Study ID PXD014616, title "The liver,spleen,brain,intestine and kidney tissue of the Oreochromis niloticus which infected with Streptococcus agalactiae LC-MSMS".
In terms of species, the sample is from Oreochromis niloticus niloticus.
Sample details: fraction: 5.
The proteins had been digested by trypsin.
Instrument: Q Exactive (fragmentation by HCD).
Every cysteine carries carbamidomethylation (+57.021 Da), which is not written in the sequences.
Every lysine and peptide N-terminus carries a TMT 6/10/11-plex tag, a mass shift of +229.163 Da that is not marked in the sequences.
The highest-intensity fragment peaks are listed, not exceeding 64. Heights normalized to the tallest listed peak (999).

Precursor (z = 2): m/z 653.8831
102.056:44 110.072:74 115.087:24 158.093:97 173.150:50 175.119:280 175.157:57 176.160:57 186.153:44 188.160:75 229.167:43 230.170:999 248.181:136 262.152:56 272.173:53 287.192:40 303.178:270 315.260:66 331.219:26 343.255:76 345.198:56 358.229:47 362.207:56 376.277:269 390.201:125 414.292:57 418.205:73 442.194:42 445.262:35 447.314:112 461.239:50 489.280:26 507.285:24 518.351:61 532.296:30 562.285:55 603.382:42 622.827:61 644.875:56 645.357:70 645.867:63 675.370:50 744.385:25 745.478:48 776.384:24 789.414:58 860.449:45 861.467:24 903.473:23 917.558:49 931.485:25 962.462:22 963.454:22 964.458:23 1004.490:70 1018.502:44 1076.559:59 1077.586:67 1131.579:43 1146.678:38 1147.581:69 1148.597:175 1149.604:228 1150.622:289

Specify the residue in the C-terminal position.
K = lysine.

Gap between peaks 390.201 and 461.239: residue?
They sit 71.038 apart, and that matches alanine (A) (residue mass 71.037).

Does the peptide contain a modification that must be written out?
No.

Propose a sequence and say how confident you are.
#1 CATLNAAK (0.99)

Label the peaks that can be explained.
376.277 y1 | 447.314 y2 | 518.351 y3 | 745.478 y5 | 917.558 y7 | 390.201 b1 | 461.239 b2 | 562.285 b3 | 675.370 b4 | 789.414 b5 | 860.449 b6 | 931.485 b7 | 362.207 a1 | 644.875 precursor-H2O^2 | 230.170 whole tag

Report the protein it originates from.
Macrophage mannose receptor 1 (MRC1, I3JFJ1), residues 316 to 323.

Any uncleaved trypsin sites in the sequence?
None.

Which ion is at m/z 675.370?
The signal at m/z 675.370 corresponds to b4, namely the first 4 residues (CATL), charge 1+.

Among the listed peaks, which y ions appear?
y1, y2, y3, y5 and y7.